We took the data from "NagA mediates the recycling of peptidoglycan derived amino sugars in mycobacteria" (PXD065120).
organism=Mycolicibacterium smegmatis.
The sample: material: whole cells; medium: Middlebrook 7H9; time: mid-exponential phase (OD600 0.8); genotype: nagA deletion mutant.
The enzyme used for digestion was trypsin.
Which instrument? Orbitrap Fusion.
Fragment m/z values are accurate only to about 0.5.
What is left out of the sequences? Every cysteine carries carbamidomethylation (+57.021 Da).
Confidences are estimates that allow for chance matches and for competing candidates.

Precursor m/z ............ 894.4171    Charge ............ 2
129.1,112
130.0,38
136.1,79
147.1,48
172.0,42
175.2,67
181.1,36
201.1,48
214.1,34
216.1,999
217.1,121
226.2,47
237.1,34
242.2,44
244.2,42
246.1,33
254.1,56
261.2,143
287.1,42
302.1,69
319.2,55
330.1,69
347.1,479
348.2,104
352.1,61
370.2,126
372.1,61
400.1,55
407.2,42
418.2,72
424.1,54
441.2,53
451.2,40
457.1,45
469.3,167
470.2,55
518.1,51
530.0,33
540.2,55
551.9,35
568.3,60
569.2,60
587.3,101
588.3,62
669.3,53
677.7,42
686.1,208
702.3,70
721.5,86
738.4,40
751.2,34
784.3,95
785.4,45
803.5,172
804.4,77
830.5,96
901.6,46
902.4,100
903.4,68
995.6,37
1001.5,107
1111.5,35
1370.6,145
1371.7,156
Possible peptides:
1. TNMAPGSQVVTDYYNK: 0.99
PTMs: none | Calculated mass: 1786.8196 Da | Intensity explained: 62% | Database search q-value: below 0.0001 | Protein's organism: Mycolicibacterium smegmatis | Observed mass: 1786.820 Da
Annotated peaks: 147.1 -> y1 +K, 261.2 -> y2 +N, 424.1 -> y3 +Y, 587.3 -> y4 +Y, 702.3 -> y5 +D, 803.5 -> y6 +T, 902.4 -> y7 +V, 1001.5 -> y8 +V, 1370.6 -> y12, 686.1 -> y12 2+, 721.5 -> y13 2+ +A, 216.1 -> b2 +TN, 347.1 -> b3 +M, 418.2 -> b4 +A, 129.1 -> y1-H2O, 244.2 -> y2-NH3, 407.2 -> y3-NH3, 569.2 -> y4-H2O, 1111.5 -> y9-H2O, 330.1 -> b3-NH3, 400.1 -> b4-H2O, 319.2 -> a3, 136.1 -> Y immonium, 804.4 -> y6 iso1, 903.4 -> y7 iso1, 1371.7 -> y12 iso1